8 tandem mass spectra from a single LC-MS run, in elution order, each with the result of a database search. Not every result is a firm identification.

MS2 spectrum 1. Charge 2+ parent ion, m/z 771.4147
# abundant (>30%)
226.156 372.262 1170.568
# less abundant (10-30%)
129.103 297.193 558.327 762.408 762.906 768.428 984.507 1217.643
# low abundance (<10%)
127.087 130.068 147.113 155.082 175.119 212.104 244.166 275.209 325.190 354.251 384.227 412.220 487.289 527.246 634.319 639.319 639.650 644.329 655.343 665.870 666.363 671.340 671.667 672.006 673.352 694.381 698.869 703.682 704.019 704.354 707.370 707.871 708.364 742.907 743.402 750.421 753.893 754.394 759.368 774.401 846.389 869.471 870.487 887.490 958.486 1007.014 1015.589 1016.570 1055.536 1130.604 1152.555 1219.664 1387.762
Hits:
1. GPGLSDKITDADPKK	99%
Chemical formula: C66H112N18O24
Bonds covered: 14 of 14
Ion assignments: 147.113 = y1 | 275.209 = y2 | 372.262 = y3 | 487.289 = y4 | 558.327 = y5 | 673.352 = y6 | 774.401 = y7 | 887.490 = y8 | 1015.589 = y9 | 1130.604 = y10 | 1217.643 = y11 | 665.870 = y12^2 | 1387.762 = y13 | 694.381 = y13^2 | 742.907 = y14^2 | 155.082 = b2 | 212.104 = b3 | 325.190 = b4 | 412.220 = b5 | 527.246 = b6 | 655.343 = b7 | 768.428 = b8 | 869.471 = b9 | 984.507 = b10 | 1055.536 = b11 | 1170.568 = b12 | 634.319 = b13^2 | 129.103 = y1-H2O | 354.251 = y3-H2O | 750.421 = b8-H2O | 1152.555 = b12-H2O | 127.087 = a2 | 297.193 = a4 | 384.227 = a5 | 762.408 = p-H2O^2 | 762.906 = p-NH3^2 | 226.156 = internal-PK

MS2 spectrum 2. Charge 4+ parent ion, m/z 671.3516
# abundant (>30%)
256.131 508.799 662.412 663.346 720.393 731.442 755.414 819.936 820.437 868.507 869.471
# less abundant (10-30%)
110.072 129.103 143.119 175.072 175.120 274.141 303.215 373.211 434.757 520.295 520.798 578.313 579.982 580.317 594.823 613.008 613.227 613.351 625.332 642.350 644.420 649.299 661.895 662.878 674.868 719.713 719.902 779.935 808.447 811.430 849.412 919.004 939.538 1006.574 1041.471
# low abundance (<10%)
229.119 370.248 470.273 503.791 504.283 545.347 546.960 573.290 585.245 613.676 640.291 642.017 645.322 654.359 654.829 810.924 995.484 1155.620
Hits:
1. GLAGVQPGEEEGPLVDQPGLKPETHK	60%
2. something else	40%
Ion assignments: 1006.574 = y9 | 503.791 = y9^2 | 625.332 = y11^2 | 674.868 = y12^2 | 779.935 = y14^2 | 520.295 = y14^3 | 808.447 = y15^2 | 129.103 = y1-H2O | 663.346 = b8-NH3 | 143.119 = a2 | 110.072 = immonium H
Probable second peptide in the scan: SSVVEAIHGDDRLTGVTVR [z=3] - 175.072 = b2 | 175.120 = y1 | 274.141 = b3 | 373.211 = b4 | 573.290 = b6 | 995.484 = b10

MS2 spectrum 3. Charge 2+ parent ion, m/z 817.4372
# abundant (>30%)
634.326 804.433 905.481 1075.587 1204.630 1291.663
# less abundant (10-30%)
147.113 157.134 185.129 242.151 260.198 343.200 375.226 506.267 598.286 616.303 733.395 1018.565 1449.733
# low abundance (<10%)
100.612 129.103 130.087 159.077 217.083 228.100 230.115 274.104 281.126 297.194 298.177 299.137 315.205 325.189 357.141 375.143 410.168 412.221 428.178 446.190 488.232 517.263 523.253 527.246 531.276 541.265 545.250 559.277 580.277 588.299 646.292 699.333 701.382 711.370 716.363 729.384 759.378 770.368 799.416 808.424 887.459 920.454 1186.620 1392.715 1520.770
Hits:
1. IAGTSEGITAVQMDIK	99%
Chemical formula: C69H120N18O25S
Bonds covered: 15 of 15
Ion assignments: 147.113 = y1 | 260.198 = y2 | 375.226 = y3 | 506.267 = y4 | 634.326 = y5 | 733.395 = y6 | 804.433 = y7 | 905.481 = y8 | 1018.565 = y9 | 1075.587 = y10 | 1204.630 = y11 | 1291.663 = y12 | 1392.715 = y13 | 1449.733 = y14 | 1520.770 = y15 | 185.129 = b2 | 242.151 = b3 | 343.200 = b4 | 559.277 = b6 | 729.384 = b8 | 129.103 = y1-H2O | 130.087 = y1-NH3 | 716.363 = y6-NH3 | 1186.620 = y11-H2O | 325.189 = b4-H2O | 412.221 = b5-H2O | 541.265 = b6-H2O | 598.286 = b7-H2O | 711.370 = b8-H2O | 157.134 = a2 | 315.205 = a4 | 531.276 = a6 | 701.382 = a8 | 808.424 = p-H2O^2 | 159.077 = internal-GT | 217.083 = internal-SE | 230.115 = internal-AGT | 274.104 = internal-SEG

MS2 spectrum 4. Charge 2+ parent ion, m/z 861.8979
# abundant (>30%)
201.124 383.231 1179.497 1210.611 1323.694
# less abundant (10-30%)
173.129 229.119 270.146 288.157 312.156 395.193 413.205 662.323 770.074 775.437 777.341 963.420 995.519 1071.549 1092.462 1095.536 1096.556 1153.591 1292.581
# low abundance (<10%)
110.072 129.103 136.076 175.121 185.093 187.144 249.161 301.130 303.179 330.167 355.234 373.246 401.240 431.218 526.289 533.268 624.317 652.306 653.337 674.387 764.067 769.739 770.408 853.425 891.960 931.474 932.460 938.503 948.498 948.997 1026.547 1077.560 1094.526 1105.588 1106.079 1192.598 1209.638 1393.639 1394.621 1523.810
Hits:
1. DLTTLSEWDETEQR	99%
Chemical formula: C72H111N19O30
Bonds covered: 10 of 13
Ion assignments: 175.121 = y1 | 303.179 = y2 | 533.268 = y4 | 777.341 = y6 | 963.420 = y7 | 1092.462 = y8 | 1179.497 = y9 | 1292.581 = y10 | 1393.639 = y11 | 229.119 = b2 | 330.167 = b3 | 431.218 = b4 | 312.156 = b3-H2O | 413.205 = b4-H2O | 526.289 = b5-H2O | 201.124 = a2
Probable second peptide in the scan: TVSIIGGTGYTGSELLR [z=2] - 288.157 = b3 | 401.240 = b4 | 674.387 = y6 | 775.437 = y7 | 938.503 = y8 | 995.519 = y9 | 1153.591 = y11 | 1210.611 = y12 | 1323.694 = y13 | 1523.810 = y15

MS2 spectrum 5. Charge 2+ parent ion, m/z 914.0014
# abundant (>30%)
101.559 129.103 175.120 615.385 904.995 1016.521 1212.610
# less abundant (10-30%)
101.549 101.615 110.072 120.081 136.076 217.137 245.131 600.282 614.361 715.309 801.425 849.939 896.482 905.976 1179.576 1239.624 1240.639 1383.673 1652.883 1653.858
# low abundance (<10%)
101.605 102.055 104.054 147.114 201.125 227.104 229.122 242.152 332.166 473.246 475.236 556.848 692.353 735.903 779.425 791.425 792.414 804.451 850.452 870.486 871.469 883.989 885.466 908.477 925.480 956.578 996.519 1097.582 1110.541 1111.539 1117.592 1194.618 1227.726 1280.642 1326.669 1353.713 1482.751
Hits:
1. KPMGADDRIIDIVLDR	99%
Chemical formula: C78H135N23O25S
Bonds covered: 9 of 15
Ion assignments: 175.120 = y1 | 615.385 = y5 | 956.578 = y8 | 556.848 = y9^2 | 1227.726 = y10 | 614.361 = y10^2 | 735.903 = y13^2 | 801.425 = y14^2 | 849.939 = y15^2 | 600.282 = b6 | 715.309 = b7 | 1097.582 = b10 | 1212.610 = b11 | 1652.883 = b15 | 792.414 = y14-H2O^2 | 904.995 = p-H2O^2 | 104.054 = immonium M

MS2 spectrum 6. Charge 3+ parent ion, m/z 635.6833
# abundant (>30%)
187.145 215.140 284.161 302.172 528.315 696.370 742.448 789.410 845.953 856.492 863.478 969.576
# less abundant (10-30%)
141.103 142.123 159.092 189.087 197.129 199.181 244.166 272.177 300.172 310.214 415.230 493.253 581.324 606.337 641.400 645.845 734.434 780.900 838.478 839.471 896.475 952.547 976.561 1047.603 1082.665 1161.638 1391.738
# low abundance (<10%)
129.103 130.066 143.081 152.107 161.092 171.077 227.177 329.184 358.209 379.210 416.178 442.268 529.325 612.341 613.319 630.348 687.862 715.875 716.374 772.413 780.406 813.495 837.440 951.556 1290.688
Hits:
1. LTLWTENAIEKINGRF	99%
Chemical formula: C87H137N23O25
Bonds covered: 13 of 15
Ion assignments: 379.210 = y3 | 493.253 = y4 | 606.337 = y5 | 734.434 = y6 | 863.478 = y7 | 976.561 = y8 | 1047.603 = y9 | 1161.638 = y10 | 581.324 = y10^2 | 1290.688 = y11 | 645.845 = y11^2 | 1391.738 = y12 | 696.370 = y12^2 | 789.410 = y13^2 | 845.953 = y14^2 | 896.475 = y15^2 | 215.140 = b2 | 687.862 = y12-NH3^2 | 780.406 = y13-H2O^2 | 780.900 = y13-NH3^2 | 837.440 = y14-NH3^2 | 197.129 = b2-H2O | 310.214 = b3-H2O | 187.145 = a2 | 272.177 = internal-LW-CO | 300.172 = internal-LW | 416.178 = internal-TENA | 442.268 = internal-AIEK | 159.092 = immonium W
Probable second peptide in the scan: STLLNTILGNPK [z=2] - 189.087 = b2 | 244.166 = y2 | 302.172 = b3 | 358.209 = y3 | 415.230 = y4 | 528.315 = y5 | 630.348 = b6 | 641.400 = y6 | 742.448 = y7 | 856.492 = y8 | 969.576 = y9 | 1082.665 = y10

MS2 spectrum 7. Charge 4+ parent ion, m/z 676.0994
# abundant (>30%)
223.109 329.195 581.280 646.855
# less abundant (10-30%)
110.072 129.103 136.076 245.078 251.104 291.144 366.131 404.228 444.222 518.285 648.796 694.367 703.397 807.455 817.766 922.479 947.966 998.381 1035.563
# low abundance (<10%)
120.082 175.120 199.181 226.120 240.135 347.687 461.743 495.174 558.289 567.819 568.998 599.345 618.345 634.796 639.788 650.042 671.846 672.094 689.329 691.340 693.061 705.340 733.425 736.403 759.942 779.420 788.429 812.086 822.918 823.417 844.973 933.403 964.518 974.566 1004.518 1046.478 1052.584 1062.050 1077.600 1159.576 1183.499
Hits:
1. SYDEMEKDGKILGTVIDILHDPGR	99%
Chemical formula: C117H189N31O40S
Bonds covered: 17 of 23
Ion assignments: 175.120 = y1 | 329.195 = y3 | 444.222 = y4 | 581.280 = y5 | 291.144 = y5^2 | 694.367 = y6 | 347.687 = y6^2 | 807.455 = y7 | 404.228 = y7^2 | 922.479 = y8 | 461.743 = y8^2 | 1035.563 = y9 | 518.285 = y9^2 | 567.819 = y10^2 | 618.345 = y11^2 | 646.855 = y12^2 | 703.397 = y13^2 | 759.942 = y14^2 | 736.403 = y20^3 | 779.420 = y21^3 | 817.766 = y22^3 | 251.104 = b2 | 366.131 = b3 | 495.174 = b4 | 998.381 = b8 | 1183.499 = b10 | 648.796 = b11^2 | 705.340 = b12^2 | 947.966 = b17^2 | 639.788 = b11-H2O^2 | 223.109 = a2 | 671.846 = p-NH3^4 | 245.078 = internal-DE | 110.072 = immonium H | 136.076 = immonium Y | 672.094 = p-NH3^4+i

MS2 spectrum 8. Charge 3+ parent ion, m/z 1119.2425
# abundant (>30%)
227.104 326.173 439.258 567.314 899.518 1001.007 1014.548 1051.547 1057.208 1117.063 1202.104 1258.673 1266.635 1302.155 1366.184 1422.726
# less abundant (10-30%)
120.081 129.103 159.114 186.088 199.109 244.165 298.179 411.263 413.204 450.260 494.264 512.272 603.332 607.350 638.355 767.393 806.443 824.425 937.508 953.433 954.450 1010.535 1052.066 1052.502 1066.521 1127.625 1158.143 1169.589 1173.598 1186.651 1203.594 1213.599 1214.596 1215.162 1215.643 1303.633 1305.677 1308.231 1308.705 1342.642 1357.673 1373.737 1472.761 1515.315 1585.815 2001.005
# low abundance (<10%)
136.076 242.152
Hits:
1. SVPEVLQAEGIMTPEEFEELLDPAKMLSPR	90%
Chemical formula: C148H239N35O49S2
Bonds covered: 15 of 29
Ion assignments: 603.332 = y5 | 899.518 = y8 | 450.260 = y8^2 | 1014.548 = y9 | 1127.625 = y10 | 2001.005 = y17 | 1001.007 = y17^2 | 1051.547 = y18^2 | 1117.063 = y19^2 | 1173.598 = y20^2 | 1202.104 = y21^2 | 1266.635 = y22^2 | 1302.155 = y23^2 | 1366.184 = y24^2 | 1422.726 = y25^2 | 1057.208 = y28^3 | 413.204 = b4 | 512.272 = b5 | 1010.535 = b10 | 1357.673 = y24-NH3^2 | 494.264 = b5-H2O | 607.350 = b6-H2O | 806.443 = b8-H2O | 159.114 = a2 | 199.109 = internal-TP | 227.104 = internal-PE | 242.152 = internal-LQ | 298.179 = internal-LSP | 326.173 = internal-VPE | 439.258 = internal-PEVL | 567.314 = internal-PEVLQ | 638.355 = internal-PEVLQA | 120.081 = immonium F
Probable second peptide in the scan: GQWDFNFEFLNNTDFQSK [z=2] - 186.088 = b2 | 953.433 = y8 | 1066.521 = y9 | 1213.599 = y10 | 1342.642 = y11

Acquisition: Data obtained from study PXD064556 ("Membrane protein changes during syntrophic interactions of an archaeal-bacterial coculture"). The study's record names Nitratidesulfovibrio vulgaris str. Hildenborough and Methanococcus maripaludis S2. The sample: material: whole cells; medium: CCMA medium, anaerobic, 37 °C; time: stationary phase. Digestion of the proteins employed trypsin. MS/MS on Orbitrap Exploris 480, fragmentation by HCD.